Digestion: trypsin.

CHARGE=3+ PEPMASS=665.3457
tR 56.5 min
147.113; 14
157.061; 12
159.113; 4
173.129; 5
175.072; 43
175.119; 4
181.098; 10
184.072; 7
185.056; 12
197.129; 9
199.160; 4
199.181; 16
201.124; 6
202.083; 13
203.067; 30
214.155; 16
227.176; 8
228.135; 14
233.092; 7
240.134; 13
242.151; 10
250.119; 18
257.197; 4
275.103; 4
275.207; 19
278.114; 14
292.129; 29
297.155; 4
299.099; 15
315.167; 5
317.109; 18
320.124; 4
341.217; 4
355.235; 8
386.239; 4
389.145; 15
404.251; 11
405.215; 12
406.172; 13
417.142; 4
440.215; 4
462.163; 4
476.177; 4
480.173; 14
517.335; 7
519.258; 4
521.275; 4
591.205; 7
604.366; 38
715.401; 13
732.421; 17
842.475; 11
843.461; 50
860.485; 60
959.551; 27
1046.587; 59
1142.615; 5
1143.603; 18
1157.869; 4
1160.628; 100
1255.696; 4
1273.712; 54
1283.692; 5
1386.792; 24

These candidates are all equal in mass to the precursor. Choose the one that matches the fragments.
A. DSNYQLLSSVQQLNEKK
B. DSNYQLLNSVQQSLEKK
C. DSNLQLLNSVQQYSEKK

B, namely DSNYQLLNSVQQSLEKK. Ion matches (b and y): 9 for A, 15 for B and 5 for C.

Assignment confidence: 0.99
Annotated peaks: 147.113 y1, 173.129 int. SL-CO, 175.072 a2, 184.072 int. SN-H2O, 185.056 b2-H2O, 199.181 int. LL-CO, 201.124 int. SL, 202.083 int. SN, 203.067 b2, 214.155 int. QL-CO, 227.176 int. LL, 228.135 int. LN, 242.151 int. QL, 250.119 int. NY-CO, 257.197 y2-H2O, 275.207 y2, 278.114 int. NY, 292.129 int. YQ, 297.155 int. LNS-H2O, 299.099 b3-H2O, 315.167 int. LNS, 317.109 b3, 341.217 int. LLN, 355.235 int. QLL, 386.239 y3-H2O, 404.251 y3, 405.215 int. YQL, 406.172 int. NYQ, 462.163 b4-H2O, 480.173 b4, 517.335 y4, 519.258 int. NYQL, 591.205 b5-NH3, 604.366 y5, 715.401 y6-NH3, 732.421 y6, 842.475 y7-H2O, 843.461 y7-NH3, 860.485 y7, 959.551 y8, 1046.587 y9, 1142.615 y10-H2O, 1143.603 y10-NH3, 1160.628 y10, 1255.696 y11-H2O, 1273.712 y11, 1386.792 y12